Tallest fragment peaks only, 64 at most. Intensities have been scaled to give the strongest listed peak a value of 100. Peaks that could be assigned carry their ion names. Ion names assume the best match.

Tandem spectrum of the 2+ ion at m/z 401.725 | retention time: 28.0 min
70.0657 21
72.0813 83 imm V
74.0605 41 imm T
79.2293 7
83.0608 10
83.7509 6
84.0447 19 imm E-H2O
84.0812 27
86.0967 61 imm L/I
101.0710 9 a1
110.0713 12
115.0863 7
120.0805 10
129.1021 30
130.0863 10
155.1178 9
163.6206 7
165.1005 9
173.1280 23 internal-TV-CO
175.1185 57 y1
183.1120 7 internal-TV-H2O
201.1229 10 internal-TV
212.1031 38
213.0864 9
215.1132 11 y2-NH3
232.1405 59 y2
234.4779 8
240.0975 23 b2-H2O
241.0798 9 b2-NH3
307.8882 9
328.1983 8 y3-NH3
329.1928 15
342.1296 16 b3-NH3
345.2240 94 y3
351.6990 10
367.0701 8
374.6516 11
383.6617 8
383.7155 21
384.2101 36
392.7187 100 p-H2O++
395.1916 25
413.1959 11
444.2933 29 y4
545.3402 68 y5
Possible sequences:
- QETVIGR (99%)
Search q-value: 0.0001
Source protein: Glycosyltransferase (BATR1942_14760, A0ABM5M178)
Position in protein: 161-167
Protein's organism: Bacillus atrophaeus
Measured neutral mass: 801.435 Da

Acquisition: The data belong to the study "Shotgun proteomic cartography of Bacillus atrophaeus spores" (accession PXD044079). Sampled organism(s): Bacillus atrophaeus ATCC 9372. Experimental condition: strain: ATCC 9372; material: spores; extract: SDS-PAGE single band, trypsin digest. The protein sample was treated with trypsin for digestion. Mass spectrometer: Q Exactive HF.